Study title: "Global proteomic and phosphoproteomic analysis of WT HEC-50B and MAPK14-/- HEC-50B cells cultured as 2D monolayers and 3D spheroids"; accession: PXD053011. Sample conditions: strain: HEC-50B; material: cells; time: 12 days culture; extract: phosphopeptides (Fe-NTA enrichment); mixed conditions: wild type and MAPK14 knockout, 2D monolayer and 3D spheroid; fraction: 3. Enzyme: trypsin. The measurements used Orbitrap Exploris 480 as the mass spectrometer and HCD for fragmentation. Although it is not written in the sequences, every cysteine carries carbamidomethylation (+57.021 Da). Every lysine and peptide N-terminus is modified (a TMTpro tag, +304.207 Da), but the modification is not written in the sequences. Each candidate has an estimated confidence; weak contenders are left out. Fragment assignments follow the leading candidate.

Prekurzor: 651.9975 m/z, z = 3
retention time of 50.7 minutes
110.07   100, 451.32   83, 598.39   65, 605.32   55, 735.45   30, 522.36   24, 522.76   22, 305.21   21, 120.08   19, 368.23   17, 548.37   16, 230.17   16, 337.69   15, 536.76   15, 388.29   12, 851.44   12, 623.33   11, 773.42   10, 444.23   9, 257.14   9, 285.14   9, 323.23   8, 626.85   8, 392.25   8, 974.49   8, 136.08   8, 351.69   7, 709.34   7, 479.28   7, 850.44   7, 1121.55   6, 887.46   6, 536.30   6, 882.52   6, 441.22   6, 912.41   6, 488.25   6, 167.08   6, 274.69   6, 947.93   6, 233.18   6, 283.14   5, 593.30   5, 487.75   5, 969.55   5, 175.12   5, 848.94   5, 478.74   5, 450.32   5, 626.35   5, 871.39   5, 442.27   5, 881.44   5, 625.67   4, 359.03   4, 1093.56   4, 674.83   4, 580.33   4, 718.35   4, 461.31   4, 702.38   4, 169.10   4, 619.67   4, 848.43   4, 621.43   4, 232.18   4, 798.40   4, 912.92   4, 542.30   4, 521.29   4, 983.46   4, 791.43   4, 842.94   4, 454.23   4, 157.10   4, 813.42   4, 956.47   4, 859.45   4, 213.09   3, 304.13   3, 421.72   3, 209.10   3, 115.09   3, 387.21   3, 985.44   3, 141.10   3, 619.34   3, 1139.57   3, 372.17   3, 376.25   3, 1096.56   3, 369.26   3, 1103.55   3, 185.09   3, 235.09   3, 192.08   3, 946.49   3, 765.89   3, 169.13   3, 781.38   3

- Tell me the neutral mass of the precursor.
  Computed: 1952.971 Da. Method: (m/z − 1.00728) × 3.

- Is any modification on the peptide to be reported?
  Yes, it has phosphorylation on S4.

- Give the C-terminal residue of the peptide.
  That is lysine (K).

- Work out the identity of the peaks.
  110.07 (imm(H)), 451.32 (y1), 598.39 (y2), 605.32 (b4-H3PO4), 735.45 (y3), 305.21 (intact tag), 120.08 (imm(F)), 368.23 (y3++), 773.42 (b6-H3PO4), 257.14 (FH-CO internal), 285.14 (FH internal), 392.25 (b1), 974.49 (b8-H3PO4), 479.28 (b2), 1121.55 (b9-H3PO4), 887.46 (b7-H3PO4), 536.30 (b3), 882.52 (y4), 283.14 (PAN internal), 969.55 (y5), 626.35 (y8++), 871.39 (b6), 702.38 (b5-H3PO4), 169.10 (PA internal), 619.67 (parent-H3PO4+++ isotope), 542.30 (y6++), 985.44 (b7), 141.10 (PA-CO internal), 619.34 (parent-H3PO4+++), 372.17 (SFH internal)

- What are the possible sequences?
  SSGS[+79.9663]PANSFHFK
Reliability: confident, 99%

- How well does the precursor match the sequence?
  That is an error of +3.3 ppm, since the calculated m/z is 651.9954.

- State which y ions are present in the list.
  y1, y2, y3, y4, y5, y6 and y8.

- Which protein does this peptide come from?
  Eukaryotic elongation factor 2 kinase (EEF2K, O00418), residues 71 to 82.

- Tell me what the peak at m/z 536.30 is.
  m/z 536.30 is identified as b3, representing the first 3 residues (SSG), charge 1+.